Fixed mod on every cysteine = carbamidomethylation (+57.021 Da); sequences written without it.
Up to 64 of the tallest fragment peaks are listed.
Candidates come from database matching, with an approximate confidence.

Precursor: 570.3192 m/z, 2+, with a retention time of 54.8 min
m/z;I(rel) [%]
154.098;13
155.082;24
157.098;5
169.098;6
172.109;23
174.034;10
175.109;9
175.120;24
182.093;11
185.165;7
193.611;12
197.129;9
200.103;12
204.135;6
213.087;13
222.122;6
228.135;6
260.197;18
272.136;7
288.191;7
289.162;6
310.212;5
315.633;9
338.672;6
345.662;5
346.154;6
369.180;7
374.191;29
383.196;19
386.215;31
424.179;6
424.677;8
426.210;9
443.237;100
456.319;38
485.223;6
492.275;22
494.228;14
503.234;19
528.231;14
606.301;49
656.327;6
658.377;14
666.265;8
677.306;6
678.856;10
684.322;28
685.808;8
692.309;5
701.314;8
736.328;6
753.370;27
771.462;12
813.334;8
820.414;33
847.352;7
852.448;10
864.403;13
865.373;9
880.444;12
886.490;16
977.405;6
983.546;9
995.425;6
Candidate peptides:
1) [+27.9949]-KPDLSDPVLK - strong, 85%
Modified residues: formylation on the N-terminus | Error: +0.4 ppm | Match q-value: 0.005 | Residues whose order the peaks leave open: S5-D6, P7-V8, L9-K10
Annotation:
260.197,y2
456.319,y4
658.377,y6
771.462,y7
886.490,y8
983.546,y9
492.275,y9++
157.098,b1
369.180,b3
684.322,b6
880.444,b8
656.327,a6
852.448,a8

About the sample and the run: Species of origin: Chlamydomonas reinhardtii. Protease used: trypsin. For these measurements the instrument was Orbitrap Exploris 480.